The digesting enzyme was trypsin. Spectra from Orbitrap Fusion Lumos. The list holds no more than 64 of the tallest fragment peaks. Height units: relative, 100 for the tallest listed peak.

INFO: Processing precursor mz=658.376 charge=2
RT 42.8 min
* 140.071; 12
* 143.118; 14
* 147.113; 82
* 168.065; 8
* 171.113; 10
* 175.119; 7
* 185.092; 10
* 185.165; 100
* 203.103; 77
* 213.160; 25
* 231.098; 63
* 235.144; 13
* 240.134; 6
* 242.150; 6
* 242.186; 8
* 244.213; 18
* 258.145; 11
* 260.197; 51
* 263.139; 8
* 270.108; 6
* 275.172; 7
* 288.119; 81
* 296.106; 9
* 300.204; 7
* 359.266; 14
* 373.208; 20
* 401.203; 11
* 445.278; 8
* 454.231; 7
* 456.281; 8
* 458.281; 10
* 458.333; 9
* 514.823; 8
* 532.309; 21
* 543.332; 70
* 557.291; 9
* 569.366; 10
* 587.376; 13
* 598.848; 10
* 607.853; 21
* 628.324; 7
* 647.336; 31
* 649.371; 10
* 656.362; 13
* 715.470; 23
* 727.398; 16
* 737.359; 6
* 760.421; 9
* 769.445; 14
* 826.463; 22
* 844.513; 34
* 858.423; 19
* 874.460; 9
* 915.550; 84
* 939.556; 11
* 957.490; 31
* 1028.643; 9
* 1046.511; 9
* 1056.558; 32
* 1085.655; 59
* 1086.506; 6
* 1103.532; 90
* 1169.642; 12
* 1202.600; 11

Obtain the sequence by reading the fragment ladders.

A precursor at m/z 658.376 with charge 2+ means a neutral mass of 1314.737 Da.

y ladder (C-terminus first), start = water + proton (19.018):
y1 147.113: +128.095 = K
y2 260.197: +113.084 = L/I
y3 359.266: +99.069 = V
y4 458.333: +99.067 = V
y5 587.376: +129.043 = E
y6 715.470: +128.094 = K
y7 844.513: +129.043 = E
y8 915.550: +71.037 = A
y9 1028.643: +113.093 = L/I
y10 1085.655: +57.012 = G
From the last y ion to the whole peptide (MH+): 230.09 = a gap consistent with E + T, or M + V

b series, reading in from the N-terminus, initial value a proton (1.007):
b2 231.098: +230.091 = a gap consistent with E + T, or M + V
b3 288.119: +57.021 = G
b4 401.203: +113.084 = L/I
b? 858.423: +457.220 = an unassigned stretch
b? 957.490: +99.067 = V
b? 1056.558: +99.068 = V
b? 1169.642: +113.084 = L/I
MH+ minus water minus the last b ion: 128.09 = K

Partial sequence: <230.091>GLAEKEVVLK. Read L as L or I.

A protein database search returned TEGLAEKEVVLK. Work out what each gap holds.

230.091 Da is TE, whose residues add up to 230.090.
The peptide's calculated mass is 1314.739 Da.

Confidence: near certain, 99%
Assignments:
- 185.17: internal-VL-28
- 915.55: y8
- 147.11: y1
- 288.12: b3
- 203.10: a2
- 543.33: y10^2
- 231.10: b2
- 1085.66: y10
- 260.20: y2
- 844.51: y7
- 1056.56: b10
- 957.49: b9
- 213.16: internal-VL
- 715.47: y6
- 607.85: y11^2
- 373.21: a4
- 858.42: b8
- 359.27: y3
- 143.12: internal-GL-28
- 587.38: y5
- 1169.64: b11
- 258.15: internal-EK
- 401.20: b4
- 458.28: y8^2
- 649.37: precursor-18^2
- 569.37: y5-18
- 171.11: internal-GL
- 598.85: y11-18^2
- 458.33: y4
- 1028.64: y9
- 514.82: y9^2
- 456.28: internal-KEVV
- 242.19: y2-18
- 454.23: b5-18
- 240.13: internal-EK-18
- 242.15: internal-GLA
- 270.11: b3-18